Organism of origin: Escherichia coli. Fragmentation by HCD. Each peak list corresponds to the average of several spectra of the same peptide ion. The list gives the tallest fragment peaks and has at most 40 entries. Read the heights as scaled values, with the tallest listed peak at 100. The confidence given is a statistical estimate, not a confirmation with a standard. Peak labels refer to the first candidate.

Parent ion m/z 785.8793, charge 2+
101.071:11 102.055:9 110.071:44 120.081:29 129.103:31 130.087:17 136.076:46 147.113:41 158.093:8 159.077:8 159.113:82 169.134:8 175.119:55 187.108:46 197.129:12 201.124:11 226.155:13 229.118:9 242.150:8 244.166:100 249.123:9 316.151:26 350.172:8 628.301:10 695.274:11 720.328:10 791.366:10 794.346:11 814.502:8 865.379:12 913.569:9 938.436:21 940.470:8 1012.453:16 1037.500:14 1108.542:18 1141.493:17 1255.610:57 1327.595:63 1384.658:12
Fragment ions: 147.113 y1, 244.166 y2, 720.328 y7, 791.366 y8, 938.436 y9, 1037.500 y10, 1108.542 y11, 1255.610 y12, 1384.658 y13, 187.108 b2, 316.151 b3, 1327.595 b13, 129.103 y1-18, 130.087 y1-17, 226.155 y2-18, 159.113 a2, 201.124 int(VE-28), 229.118 int(VE), 102.055 immonium E, 120.081 immonium F
Leading candidate: SVEFAVFAGPANDPK plus a sodium ion in place of a proton (+21.982 Da), site not determined
Match confidence: 99%
Runners-up: n/a
Source protein: Aspartate--tRNA ligase (aspS, P21889) | Species: Escherichia coli